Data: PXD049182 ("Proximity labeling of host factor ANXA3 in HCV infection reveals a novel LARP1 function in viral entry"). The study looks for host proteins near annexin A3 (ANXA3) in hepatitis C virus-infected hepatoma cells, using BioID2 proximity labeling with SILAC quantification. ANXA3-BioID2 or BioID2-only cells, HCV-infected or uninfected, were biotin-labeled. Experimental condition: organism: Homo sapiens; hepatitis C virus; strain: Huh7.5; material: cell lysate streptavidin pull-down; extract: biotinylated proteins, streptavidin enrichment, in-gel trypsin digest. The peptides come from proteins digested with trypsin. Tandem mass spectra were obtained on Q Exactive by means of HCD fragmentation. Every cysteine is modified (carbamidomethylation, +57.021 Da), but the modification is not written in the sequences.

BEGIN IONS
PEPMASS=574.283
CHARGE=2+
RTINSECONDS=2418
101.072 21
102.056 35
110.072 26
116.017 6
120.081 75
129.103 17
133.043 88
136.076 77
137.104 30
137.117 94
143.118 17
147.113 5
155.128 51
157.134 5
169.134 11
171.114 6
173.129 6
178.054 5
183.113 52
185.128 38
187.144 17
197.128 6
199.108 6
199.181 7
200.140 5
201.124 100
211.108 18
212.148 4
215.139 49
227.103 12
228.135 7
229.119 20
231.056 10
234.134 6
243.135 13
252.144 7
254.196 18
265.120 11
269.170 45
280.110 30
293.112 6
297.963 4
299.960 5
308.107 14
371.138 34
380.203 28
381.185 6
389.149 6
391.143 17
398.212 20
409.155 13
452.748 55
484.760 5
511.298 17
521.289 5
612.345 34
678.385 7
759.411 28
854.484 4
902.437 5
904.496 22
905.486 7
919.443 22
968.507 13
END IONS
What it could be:
* EVCFTIENK[+8.0142]	secure
Mods: a heavy SILAC label on K9 | Calculated monoisotopic mass: 1146.5471 Da | Explained intensity: 53% | Cleavages seen: 7 of 8 | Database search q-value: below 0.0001 | Source protein: Staphylococcal nuclease domain-containing protein 1 (SND1, Q7KZF4) | Observed mass: 1146.551 Da
Peaks accounted for:
155.128 → y_1
269.170 → y_2
398.212 → y_3
511.298 → y_4
612.345 → y_5
759.411 → y_6
919.443 → y_7
229.119 → b_2
389.149 → b_3
137.117 → y_1-H2O
252.144 → y_2-NH3
380.203 → y_3-H2O
381.185 → y_3-NH3
211.108 → b_2-H2O
371.138 → b_3-H2O
102.056 → a_1
201.124 → a_2
391.143 → int. CFT-H2O
409.155 → int. CFT
120.081 → F immonium
133.043 → C(cam) immonium